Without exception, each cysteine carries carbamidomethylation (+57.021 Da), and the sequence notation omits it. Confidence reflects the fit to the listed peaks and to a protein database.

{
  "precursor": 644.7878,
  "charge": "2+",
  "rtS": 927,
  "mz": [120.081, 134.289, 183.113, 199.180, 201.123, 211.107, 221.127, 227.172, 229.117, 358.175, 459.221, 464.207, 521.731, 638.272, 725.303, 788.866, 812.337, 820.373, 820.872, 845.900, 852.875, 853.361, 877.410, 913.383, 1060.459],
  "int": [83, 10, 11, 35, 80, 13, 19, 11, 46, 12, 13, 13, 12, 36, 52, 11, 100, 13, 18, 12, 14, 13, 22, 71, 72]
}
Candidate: EVFTSSSSS(+27.99)SSR - 30%; alternatively EVFTSSSSSS(+27.99)SR - 30%; alternatively EVFTSSSSSSS(+27.99)R - 30%
The fragments leave the site open.
Taxon: Homo sapiens; Precursor neutral mass: 1287.561 Da
What each peak is, taking the likeliest candidate: immonium F 120.081 | a2 201.123 | b2-H2O 211.107 | b2 229.117 | b3-H2O 358.175 | b4-H2O 459.221 | y4 464.207 | y6 638.272 | y7 725.303 | y8 812.337 | y9 913.383 | y10 1060.459

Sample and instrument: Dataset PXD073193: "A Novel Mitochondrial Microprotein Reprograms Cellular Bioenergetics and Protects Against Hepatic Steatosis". This one is from Homo sapiens. The study looks for proteins that interact with MNP33, a newly found 28-amino-acid mitochondrial microprotein that protects against hepatic steatosis. Proteins were immunoprecipitated from human cells, run on a gel, and excised bands were analysed by LC-MS/MS in duplicate experiments. Immunoprecipitated proteins from gel bands, reduced, alkylated, in-gel trypsin digestion; nanoLC C18 73-min gradient; Orbitrap Exploris 480 with FAIMS (CV -45/-65), data-dependent acquisition. Sample conditions: extract: immunoprecipitate, in-gel tryptic digest. Proteins were cut into peptides with trypsin. Instrument: Orbitrap Exploris 480, HCD.